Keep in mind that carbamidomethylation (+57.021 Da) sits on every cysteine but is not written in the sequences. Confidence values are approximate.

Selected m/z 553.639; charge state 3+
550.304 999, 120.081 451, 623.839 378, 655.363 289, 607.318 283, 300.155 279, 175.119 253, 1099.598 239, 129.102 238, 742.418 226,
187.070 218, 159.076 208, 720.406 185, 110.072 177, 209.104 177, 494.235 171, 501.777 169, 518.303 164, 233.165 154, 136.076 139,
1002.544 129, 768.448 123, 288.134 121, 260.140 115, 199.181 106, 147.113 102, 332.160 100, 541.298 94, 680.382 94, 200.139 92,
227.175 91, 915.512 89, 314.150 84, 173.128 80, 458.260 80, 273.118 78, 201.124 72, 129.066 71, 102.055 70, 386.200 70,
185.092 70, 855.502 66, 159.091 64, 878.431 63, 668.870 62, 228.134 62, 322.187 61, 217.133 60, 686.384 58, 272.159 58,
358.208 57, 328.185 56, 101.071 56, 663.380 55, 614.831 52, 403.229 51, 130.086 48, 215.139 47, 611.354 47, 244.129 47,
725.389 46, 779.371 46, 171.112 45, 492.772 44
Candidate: DAILFPSFIHSQKR
ID confidence: tentative, 50%
Competing matches: DALLFPSFIHSQKR - tentative, 50%
Measured neutral mass: 1657.895 Da
Matched peaks under the best match:
y9++ 550.304
immonium F 120.081
y10++ 623.839
y5 655.363
b3 300.155
y1 175.119
y9 1099.598
b2 187.070
a2 159.076
immonium H 110.072
y8++ 501.777
y4 518.303
y8 1002.544
y6 768.448
internal IL-CO 199.181
internal FPS 332.160
y9-H2O++ 541.298
y11++ 680.382
internal IL 227.175
y7 915.512
internal FPS-H2O 314.150
y7++ 458.260
internal PS 185.092
a3 272.159
y5++ 328.185
immonium Q 101.071
y8-H2O++ 492.772

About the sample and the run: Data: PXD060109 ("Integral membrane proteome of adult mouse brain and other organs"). The sample under study is from Mus musculus. Sample details: genotype: wild type; material: lung; extract: integral membrane fraction (carbonate-extracted); time: adult. Proteolysis was carried out with trypsin.